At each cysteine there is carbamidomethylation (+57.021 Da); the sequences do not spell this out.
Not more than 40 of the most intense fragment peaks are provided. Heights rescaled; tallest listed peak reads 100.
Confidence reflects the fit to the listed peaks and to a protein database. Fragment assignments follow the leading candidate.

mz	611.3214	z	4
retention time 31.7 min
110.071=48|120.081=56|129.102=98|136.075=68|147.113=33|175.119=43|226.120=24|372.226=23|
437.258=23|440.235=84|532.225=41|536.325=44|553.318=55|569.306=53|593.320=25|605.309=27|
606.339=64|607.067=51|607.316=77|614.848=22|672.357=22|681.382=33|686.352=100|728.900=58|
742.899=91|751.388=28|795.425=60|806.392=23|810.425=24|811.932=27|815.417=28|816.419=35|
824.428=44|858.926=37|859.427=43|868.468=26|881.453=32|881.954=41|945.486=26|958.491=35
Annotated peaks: y1 +R = 175.119; y3 +HQ = 440.235; y4 +L = 553.318; y5 +Q = 681.382; y6 +N = 795.425; y7 +Y = 958.491; b10 2+ = 606.339; b11 2+ +C = 686.352; b12 2+ +I = 742.899; b13 2+ +Y = 824.428; b14 2+ +N = 881.453; b15 2+ +Q = 945.486; b13-H2O 2+ = 815.417; precursor-NH3 4+ = 607.067; imm H = 110.071; imm Y = 136.075; precursor-NH3 4+ 13C = 607.316; b14 2+ 13C = 881.954
First choice: LRLISRPTCNCIYNQLHQR [very likely, 90%]
Modified residues: only the fixed ones | Theoretical neutral mass: 2441.2532 Da | Precursor error: +1.3 ppm | Explained intensity: 55% | Cleavages seen: 8 of 18 | Observed mass: 2441.256 Da | Residues the ladder does not order: L1-N10, H17-Q18

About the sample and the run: Method used for fragmentation: HCD. No biological sample was used; the peptides were synthesised.